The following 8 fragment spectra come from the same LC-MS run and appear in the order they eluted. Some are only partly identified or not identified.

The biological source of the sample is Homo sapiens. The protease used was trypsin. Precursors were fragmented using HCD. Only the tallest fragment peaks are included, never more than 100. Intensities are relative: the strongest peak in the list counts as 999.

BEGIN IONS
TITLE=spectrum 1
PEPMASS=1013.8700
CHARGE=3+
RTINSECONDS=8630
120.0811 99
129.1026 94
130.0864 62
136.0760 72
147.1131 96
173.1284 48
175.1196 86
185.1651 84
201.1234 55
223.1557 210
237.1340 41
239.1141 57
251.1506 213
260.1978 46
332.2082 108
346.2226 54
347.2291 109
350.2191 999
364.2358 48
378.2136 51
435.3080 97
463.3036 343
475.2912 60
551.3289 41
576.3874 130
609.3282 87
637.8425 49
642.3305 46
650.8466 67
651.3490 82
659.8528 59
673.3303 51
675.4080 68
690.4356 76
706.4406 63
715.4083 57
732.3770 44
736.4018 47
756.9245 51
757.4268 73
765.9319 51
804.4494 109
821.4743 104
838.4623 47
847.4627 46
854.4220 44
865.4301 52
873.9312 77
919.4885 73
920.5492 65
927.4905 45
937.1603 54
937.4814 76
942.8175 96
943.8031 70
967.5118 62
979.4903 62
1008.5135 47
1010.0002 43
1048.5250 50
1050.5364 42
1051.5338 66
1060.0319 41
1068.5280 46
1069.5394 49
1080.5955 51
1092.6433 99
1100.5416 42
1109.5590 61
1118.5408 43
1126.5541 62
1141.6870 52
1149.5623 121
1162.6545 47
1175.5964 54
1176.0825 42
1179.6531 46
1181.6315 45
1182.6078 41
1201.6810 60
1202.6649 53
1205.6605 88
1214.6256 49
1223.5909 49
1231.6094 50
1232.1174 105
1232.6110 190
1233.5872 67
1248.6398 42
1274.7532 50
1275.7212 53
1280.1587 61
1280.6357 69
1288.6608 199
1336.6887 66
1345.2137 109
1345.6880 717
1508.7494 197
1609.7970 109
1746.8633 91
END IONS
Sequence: LVHILNMVTGTIHTYPVTEDESLQSLK with an M+1 precursor
Estimated confidence: probable, 90%
Not ruled out: none found
Taxon: Homo sapiens | Order taken from the database: L1-V2, T9-T11, S22-L23
Fragment assignments: y1-H2O (129.1026), y1-NH3 (130.0864), imm. Y (136.0760), y1 (147.1131), VT-CO internal (173.1284), a2 (185.1651), VT internal (201.1234), HI-CO internal (223.1557), VH internal (237.1340), HT internal (239.1141), HI internal (251.1506), y2 (260.1978), b3-H2O (332.2082), y3 (347.2291), b3 (350.2191), HIL internal (364.2358), a4 (435.3080), b4 (463.3036), y4 (475.2912), b5 (576.3874), y6 (675.4080), b6 (690.4356), b13 2+ (715.4083), b14-H2O 2+ (756.9245), b14-NH3 2+ (757.4268), b14 2+ (765.9319), y7 (804.4494), b7 (821.4743), b15-H2O 2+ (838.4623), b15 2+ (847.4627), y15-NH3 2+ (865.4301), y15 2+ (873.9312), y8 (919.4885), b8 (920.5492), y25 3+ (942.8175), y9 (1048.5250), y19-NH3 2+ (1051.5338), y19 2+ (1060.0319), y20-H2O 2+ (1100.5416), y20 2+ (1109.5590), y10 (1149.5623), b11 (1179.6531), b21 2+ (1182.6078), y22-NH3 2+ (1223.5909), y11-NH3 (1231.6094), y22 2+ (1232.1174), y22 2+ isotope (1232.6110), y11 (1248.6398), b12-H2O (1274.7532), b12-NH3 (1275.7212), y23-NH3 2+ (1280.1587), y23 2+ (1288.6608), y24-NH3 2+ (1336.6887), y24 2+ (1345.2137), y12 (1345.6880), y13 (1508.7494), y14 (1609.7970), y15 (1746.8633)

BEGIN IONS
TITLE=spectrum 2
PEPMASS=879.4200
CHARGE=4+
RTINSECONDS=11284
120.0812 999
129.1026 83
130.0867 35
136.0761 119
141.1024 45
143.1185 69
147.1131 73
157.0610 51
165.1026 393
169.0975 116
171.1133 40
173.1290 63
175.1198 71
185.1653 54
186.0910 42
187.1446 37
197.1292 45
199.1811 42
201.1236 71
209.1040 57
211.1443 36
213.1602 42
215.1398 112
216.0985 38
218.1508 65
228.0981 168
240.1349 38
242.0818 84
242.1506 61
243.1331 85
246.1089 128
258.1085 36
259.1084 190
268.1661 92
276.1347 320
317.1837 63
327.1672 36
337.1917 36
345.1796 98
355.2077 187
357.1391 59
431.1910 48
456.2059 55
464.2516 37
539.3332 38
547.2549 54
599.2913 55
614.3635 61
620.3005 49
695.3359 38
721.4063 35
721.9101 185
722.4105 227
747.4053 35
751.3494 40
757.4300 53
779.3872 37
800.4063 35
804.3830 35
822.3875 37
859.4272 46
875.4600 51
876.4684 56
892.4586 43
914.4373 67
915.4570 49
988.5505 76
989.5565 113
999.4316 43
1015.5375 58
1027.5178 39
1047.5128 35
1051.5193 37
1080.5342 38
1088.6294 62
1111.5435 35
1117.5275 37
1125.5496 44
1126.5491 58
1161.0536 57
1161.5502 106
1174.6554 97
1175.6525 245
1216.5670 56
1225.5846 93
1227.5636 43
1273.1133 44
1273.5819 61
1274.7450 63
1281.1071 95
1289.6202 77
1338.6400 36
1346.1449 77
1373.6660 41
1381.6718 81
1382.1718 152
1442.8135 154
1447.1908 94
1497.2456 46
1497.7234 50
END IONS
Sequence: FQSSAVMALQEASEAYLVGLFEDTN[+0.9840]LC[+57.0215]AIHAK
Estimated confidence: possible, 60%
Not ruled out: FQSSAVMALQEASEAYLVGLFEDTNLC[+57.0215]AIHAK with an M+1 precursor, unlikely, 25%; FQSSAVMALQ[+0.9840]EASEAYLVGLFEDTNLC[+57.0215]AIHAK, unlikely, 5%
Taxon: Homo sapiens
Fragment assignments (best match): imm. F (120.0812), y1-H2O (129.1026), y1-NH3 (130.0867), imm. Y (136.0761), y1 (147.1131), y2-NH3 (201.1236), y2 (218.1508), SSA-H2O internal (228.0981), SSA internal (246.1089), b2-NH3 (259.1084), b2 (276.1347), SSAV internal (345.1796), y3 (355.2077), y5 (539.3332), b6 (620.3005), b7 (751.3494), b8-H2O (804.3830), b8 (822.3875), y16-H2O 2+ (892.4586), y29 3+ (1051.5193), y30 3+ (1080.5342), y20-H2O 2+ (1117.5275), y10-H2O (1125.5496), y20 2+ (1126.5491), y24-NH3 2+ (1338.6400), y25-H2O 2+ (1373.6660), y27 2+ (1497.7234)

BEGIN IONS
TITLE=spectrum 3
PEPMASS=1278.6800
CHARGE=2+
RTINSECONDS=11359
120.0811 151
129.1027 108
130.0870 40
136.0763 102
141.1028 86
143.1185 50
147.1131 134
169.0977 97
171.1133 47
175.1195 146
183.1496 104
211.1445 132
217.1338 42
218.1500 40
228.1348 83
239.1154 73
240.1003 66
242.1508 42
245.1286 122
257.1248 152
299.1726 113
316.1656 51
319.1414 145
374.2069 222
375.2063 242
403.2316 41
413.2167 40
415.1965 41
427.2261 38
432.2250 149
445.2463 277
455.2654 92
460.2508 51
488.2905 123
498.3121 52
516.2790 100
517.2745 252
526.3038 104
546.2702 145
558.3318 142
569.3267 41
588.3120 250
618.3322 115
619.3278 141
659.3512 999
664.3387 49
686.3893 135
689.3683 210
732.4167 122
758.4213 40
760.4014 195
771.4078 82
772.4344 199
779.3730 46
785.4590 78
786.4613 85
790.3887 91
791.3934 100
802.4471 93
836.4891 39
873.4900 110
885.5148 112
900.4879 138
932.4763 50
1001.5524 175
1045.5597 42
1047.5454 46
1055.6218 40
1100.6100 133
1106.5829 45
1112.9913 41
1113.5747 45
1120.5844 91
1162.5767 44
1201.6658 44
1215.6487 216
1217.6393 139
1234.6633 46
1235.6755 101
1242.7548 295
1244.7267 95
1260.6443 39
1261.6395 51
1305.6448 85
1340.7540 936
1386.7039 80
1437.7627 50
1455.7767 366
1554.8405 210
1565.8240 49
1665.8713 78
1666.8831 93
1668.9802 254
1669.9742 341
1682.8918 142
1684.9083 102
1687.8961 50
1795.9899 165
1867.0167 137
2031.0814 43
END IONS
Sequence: APFPLYALQVDPSTGLLIAAGGGGAAK with an M+1 precursor
Estimated confidence: probable, 90%
Not ruled out: none found
Taxon: Homo sapiens | Order taken from the database: A1-P2, P12-T14, G15-L16, G23-A25
Fragment assignments: imm. F (120.0811), y1-H2O (129.1027), y1-NH3 (130.0870), imm. Y (136.0763), a2 (141.1028), GL-CO internal (143.1185), y1 (147.1131), b2 (169.0977), GL internal (171.1133), PL-CO internal (183.1496), PL internal (211.1445), PF-CO internal (217.1338), y2 (218.1500), QV internal (228.1348), LQ internal (242.1508), PF internal (245.1286), AAGG internal (257.1248), b3 (316.1656), PLY internal (374.2069), y5 (403.2316), b4 (413.2167), PLYA internal (445.2463), PFPL internal (455.2654), y6 (460.2508), y7 (517.2745), b5 (526.3038), PLYAL internal (558.3318), PSTGLL internal (569.3267), y8 (588.3120), PFPLY internal (618.3322), y9 (659.3512), PLYALQ internal (686.3893), b6 (689.3683), b7 (760.4014), y10 (772.4344), b8 (873.4900), y11 (885.5148), b9 (1001.5524), y13 (1055.6218), b10 (1100.6100), b11 (1215.6487), y16 (1340.7540), y17-H2O (1437.7627), y17 (1455.7767), y18 (1554.8405), y19-NH3 (1665.8713), y19-NH3 isotope (1666.8831), y19 (1682.8918), y20 (1795.9899), y21 (1867.0167)

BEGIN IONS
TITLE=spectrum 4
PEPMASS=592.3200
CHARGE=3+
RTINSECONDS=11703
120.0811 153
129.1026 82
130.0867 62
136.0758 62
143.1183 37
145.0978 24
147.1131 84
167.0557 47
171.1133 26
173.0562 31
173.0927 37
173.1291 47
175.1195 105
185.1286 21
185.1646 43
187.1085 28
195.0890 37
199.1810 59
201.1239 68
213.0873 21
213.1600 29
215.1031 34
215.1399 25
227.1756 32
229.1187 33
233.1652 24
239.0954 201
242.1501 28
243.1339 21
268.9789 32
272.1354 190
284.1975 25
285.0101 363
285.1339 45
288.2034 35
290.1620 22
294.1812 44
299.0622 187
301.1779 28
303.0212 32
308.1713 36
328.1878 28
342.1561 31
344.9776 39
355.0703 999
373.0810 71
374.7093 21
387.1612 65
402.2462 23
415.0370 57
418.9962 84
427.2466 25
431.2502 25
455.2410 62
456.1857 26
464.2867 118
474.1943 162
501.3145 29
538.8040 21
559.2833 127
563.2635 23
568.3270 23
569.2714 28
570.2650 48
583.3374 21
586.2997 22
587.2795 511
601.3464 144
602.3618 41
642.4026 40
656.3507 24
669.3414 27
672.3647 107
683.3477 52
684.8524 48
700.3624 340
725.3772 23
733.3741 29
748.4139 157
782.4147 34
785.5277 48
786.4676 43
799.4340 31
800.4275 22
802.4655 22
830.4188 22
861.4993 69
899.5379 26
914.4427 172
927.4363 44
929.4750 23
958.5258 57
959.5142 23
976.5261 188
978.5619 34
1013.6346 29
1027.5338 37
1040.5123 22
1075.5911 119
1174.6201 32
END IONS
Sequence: RN[+0.9840]DSIIVDIFHGLFK
Estimated confidence: confident, 99%
Not ruled out: none found
Precursor mass error: -1.8 ppm | Taxon: Homo sapiens | Order taken from the database: R1-N2
Fragment assignments: imm. F (120.0811), y1-H2O (129.1026), y1-NH3 (130.0867), GL-CO internal (143.1183), y1 (147.1131), GL internal (171.1133), SI-CO internal (173.1291), IV-CO internal (185.1646), VD-CO internal (187.1085), HG internal (195.0890), II-CO internal (199.1810), SI internal (201.1239), IV internal (213.1600), VD internal (215.1031), II internal (227.1756), DI internal (229.1187), b2 (272.1354), b5-H2O 2+ (285.1339), y2 (294.1812), y5 2+ (301.1779), HGL internal (308.1713), IVD internal (328.1878), FHG internal (342.1561), y6 2+ (374.7093), b3 (387.1612), y7 2+ (431.2502), IFHG internal (455.2410), b4-H2O (456.1857), y4 (464.2867), b4 (474.1943), a5 (559.2833), b5-H2O (569.2714), b5 (587.2795), y5 (601.3464), a6 (672.3647), b12 2+ (684.8524), b6 (700.3624), y6 (748.4139), b7-NH3 (782.4147), b7 (799.4340), y7 (861.4993), y8-H2O (958.5258), y8 (976.5261), b9 (1027.5338), y9 (1075.5911), b10 (1174.6201)

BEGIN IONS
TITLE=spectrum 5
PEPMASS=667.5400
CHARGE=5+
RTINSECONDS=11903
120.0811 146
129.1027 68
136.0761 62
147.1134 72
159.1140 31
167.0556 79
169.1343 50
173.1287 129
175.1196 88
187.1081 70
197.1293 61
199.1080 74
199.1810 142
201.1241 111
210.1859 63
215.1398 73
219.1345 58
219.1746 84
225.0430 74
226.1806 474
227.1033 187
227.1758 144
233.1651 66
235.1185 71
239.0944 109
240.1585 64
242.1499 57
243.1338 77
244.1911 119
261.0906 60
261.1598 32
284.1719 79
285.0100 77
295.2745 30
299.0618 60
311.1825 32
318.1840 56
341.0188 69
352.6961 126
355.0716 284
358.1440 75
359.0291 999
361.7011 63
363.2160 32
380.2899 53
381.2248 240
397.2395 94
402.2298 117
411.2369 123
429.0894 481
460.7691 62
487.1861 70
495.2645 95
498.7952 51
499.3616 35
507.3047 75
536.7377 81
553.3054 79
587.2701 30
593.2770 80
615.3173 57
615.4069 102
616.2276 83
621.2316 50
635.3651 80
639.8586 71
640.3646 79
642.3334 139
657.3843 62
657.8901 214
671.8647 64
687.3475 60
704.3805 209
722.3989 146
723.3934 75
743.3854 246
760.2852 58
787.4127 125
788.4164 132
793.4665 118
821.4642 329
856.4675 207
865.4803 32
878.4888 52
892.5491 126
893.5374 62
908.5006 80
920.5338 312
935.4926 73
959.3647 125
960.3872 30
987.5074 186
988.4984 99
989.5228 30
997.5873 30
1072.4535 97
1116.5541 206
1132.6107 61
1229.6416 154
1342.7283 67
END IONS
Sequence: GPRPVQSVVPEMEESGAQLLLEMLTFNPHK
Estimated confidence: probable, 90%
Not ruled out: none found
Precursor mass error: -7.8 ppm | Taxon: Homo sapiens | Order taken from the database: G1-R3, P4-V5, P10-L19
Fragment assignments: imm. F (120.0811), y1-H2O (129.1027), y1 (147.1134), y2 (284.1719), b3 (311.1825), b6 2+ (318.1840), b7-H2O 2+ (352.6961), PEM internal (358.1440), b7 2+ (361.7011), y3-H2O (363.2160), y3 (381.2248), b8-H2O 2+ (402.2298), b8 2+ (411.2369), b9 2+ (460.7691), PEME internal (487.1861), y4 (495.2645), b5 (507.3047), y10 2+ (615.3173), PEMEE internal (616.2276), b6 (635.3651), y5 (642.3334), y11 2+ (671.8647), b7-H2O (704.3805), b7 (722.3989), y6 (743.3854), a8 (793.4665), b8 (821.4642), y7 (856.4675), b9 (920.5338), y8 (987.5074), y9 (1116.5541), y10 (1229.6416), y11 (1342.7283)

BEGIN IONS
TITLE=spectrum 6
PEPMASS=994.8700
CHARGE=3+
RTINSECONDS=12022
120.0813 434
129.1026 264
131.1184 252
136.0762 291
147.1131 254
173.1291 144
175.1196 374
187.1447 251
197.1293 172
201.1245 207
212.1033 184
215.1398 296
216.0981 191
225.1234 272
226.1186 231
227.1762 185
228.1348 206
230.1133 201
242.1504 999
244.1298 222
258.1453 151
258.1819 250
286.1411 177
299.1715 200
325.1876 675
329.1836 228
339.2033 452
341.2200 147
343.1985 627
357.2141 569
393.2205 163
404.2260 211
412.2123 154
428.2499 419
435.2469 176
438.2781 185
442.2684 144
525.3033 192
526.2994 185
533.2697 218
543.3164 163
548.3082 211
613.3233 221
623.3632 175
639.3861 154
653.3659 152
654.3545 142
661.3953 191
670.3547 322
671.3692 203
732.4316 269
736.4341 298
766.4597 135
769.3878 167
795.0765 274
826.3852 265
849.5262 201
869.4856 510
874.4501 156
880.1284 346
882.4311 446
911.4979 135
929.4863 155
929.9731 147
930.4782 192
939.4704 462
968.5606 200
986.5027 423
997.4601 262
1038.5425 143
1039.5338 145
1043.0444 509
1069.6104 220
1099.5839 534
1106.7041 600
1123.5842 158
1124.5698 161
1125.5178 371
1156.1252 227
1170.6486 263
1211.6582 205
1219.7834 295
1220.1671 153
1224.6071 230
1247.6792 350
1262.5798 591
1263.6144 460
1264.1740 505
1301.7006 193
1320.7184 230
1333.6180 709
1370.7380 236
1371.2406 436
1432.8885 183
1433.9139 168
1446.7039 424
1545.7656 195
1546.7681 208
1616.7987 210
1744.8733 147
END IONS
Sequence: IQTLSQLLLNLQAVIAHQDSYVETQR with an M+1 precursor
Estimated confidence: probable, 85%
Not ruled out: none found
Taxon: Homo sapiens | Order taken from the database: I1-Q2, L4-S5, S20-V22, T24-Q25
Fragment assignments: imm. Y (136.0762), y1 (175.1196), b2-NH3 (225.1234), b2 (242.1504), QAV internal (299.1715), b3-H2O (325.1876), LSQ internal (329.1836), LLN internal (341.2200), b3 (343.1985), y3 (404.2260), b4-H2O (438.2781), LSQL internal (442.2684), b5-H2O (525.3033), y4 (533.2697), b5 (543.3164), b6-H2O (653.3659), b6-NH3 (654.3545), b6 (671.3692), y7 (882.4311), y16 2+ (929.4863), y17 2+ (986.5027), y8 (997.4601), y18 2+ (1043.0444), y19 2+ (1099.5839), y9 (1125.5178), y20 2+ (1156.1252), y21 2+ (1220.1671), y10 (1262.5798), y11 (1333.6180), y24 2+ (1370.7380), y24 2+ isotope (1371.2406), y12 (1446.7039), y13 (1545.7656), y13 isotope (1546.7681), y14 (1616.7987), y15 (1744.8733)

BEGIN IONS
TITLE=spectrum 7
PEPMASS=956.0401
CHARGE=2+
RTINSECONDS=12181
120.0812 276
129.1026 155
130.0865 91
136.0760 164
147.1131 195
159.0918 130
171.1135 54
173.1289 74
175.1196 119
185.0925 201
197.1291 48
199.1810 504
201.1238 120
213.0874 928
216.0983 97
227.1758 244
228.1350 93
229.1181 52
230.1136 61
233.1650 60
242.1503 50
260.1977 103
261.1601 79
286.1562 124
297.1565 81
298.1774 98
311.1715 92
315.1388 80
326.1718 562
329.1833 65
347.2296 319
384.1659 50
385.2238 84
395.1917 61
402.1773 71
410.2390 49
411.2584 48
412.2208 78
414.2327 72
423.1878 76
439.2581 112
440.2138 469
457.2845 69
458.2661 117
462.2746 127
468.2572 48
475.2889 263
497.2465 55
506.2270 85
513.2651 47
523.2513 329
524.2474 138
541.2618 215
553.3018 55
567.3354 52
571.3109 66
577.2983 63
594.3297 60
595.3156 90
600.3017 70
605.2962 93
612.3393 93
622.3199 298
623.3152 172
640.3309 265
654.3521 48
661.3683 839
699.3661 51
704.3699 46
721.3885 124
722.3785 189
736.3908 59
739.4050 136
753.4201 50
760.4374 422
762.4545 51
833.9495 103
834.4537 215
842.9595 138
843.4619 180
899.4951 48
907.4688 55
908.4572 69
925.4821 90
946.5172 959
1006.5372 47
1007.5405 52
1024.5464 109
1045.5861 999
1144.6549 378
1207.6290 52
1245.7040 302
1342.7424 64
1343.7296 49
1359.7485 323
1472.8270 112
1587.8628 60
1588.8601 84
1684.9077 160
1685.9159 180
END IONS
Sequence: ILPDLNTVVWVWQSLK
Estimated confidence: confident, 99%
Not ruled out: none found
Precursor mass error: -0.5 ppm | Taxon: Homo sapiens | Order taken from the database: none
Fragment assignments: y1-H2O (129.1026), y1-NH3 (130.0865), y1 (147.1131), imm. W (159.0918), TV-CO internal (173.1289), PD-CO internal (185.0925), a2 (199.1810), TV internal (201.1238), PD internal (213.0874), NT internal (216.0983), b2 (227.1758), LN internal (228.1350), DL internal (229.1181), y2 (260.1977), VW internal (286.1562), LNT-H2O internal (311.1715), LPD internal (326.1718), LNT internal (329.1833), y3 (347.2296), WQS-H2O internal (384.1659), VVW internal (385.2238), WQS internal (402.1773), a4 (411.2584), NTVV internal (414.2327), b4 (439.2581), PDLN internal (440.2138), y4-NH3 (458.2661), y4 (475.2889), PDLNT internal (541.2618), PDLNTV internal (640.3309), y5 (661.3683), y6 (760.4374), y14-H2O 2+ (833.9495), y14-NH3 2+ (834.4537), y14 2+ (842.9595), y14 2+ isotope (843.4619), y15 2+ (899.4951), y7 (946.5172), y8 (1045.5861), y9 (1144.6549), y10 (1245.7040), y11 (1359.7485), y12 (1472.8270), y13 (1587.8628), y13 isotope (1588.8601), y14 (1684.9077), y14 isotope (1685.9159)

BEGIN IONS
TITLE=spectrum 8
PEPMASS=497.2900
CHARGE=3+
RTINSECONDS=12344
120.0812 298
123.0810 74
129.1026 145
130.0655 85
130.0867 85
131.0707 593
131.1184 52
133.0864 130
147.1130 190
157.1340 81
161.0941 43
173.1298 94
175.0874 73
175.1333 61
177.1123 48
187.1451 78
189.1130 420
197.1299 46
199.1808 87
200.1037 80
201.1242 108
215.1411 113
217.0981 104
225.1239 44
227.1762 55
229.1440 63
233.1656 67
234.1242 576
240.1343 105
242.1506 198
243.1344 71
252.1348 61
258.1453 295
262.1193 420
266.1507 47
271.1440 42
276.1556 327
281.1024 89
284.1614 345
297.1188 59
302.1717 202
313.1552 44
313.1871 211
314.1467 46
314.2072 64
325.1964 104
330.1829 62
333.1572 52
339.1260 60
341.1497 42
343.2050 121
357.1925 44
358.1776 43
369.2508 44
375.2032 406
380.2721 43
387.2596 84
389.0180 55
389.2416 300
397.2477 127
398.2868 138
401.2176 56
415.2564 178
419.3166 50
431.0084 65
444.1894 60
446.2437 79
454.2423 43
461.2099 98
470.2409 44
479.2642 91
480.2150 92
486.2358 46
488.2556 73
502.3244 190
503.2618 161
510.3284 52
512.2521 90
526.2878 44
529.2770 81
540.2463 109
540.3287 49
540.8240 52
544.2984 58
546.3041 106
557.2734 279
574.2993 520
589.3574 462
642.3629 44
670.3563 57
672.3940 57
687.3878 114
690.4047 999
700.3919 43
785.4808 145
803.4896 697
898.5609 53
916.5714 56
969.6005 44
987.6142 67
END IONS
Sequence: NFIQAILTSLIEK
Estimated confidence: confident, 99%
Not ruled out: none found
Precursor mass error: -4.7 ppm | Taxon: Homo sapiens | Order taken from the database: N1-F2
Fragment assignments: imm. F (120.0812), y1-H2O (129.1026), y1-NH3 (130.0867), y1 (147.1130), SL-CO internal (173.1298), LT-CO internal (187.1451), LT-H2O internal (197.1299), IL-CO internal (199.1808), QA internal (200.1037), SL internal (201.1242), LT internal (215.1411), IE-H2O internal (225.1239), IL internal (227.1762), a2 (234.1242), IQ internal (242.1506), IE internal (243.1344), y2-H2O (258.1453), b2 (262.1193), y2 (276.1556), LTS-H2O internal (284.1614), LTS internal (302.1717), IQA internal (313.1871), SLI internal (314.2072), b3-H2O (357.1925), b3-NH3 (358.1776), b3 (375.2032), y3 (389.2416), ILTS internal (415.2564), b4-NH3 (486.2358), y4 (502.3244), b4 (503.2618), a5 (546.3041), b5-NH3 (557.2734), b5 (574.2993), y5 (589.3574), b6-NH3 (670.3563), y6-H2O (672.3940), b6 (687.3878), y6 (690.4047), y7-H2O (785.4808), y7 (803.4896), y8-H2O (898.5609), y8 (916.5714), y9-H2O (969.6005), y9 (987.6142)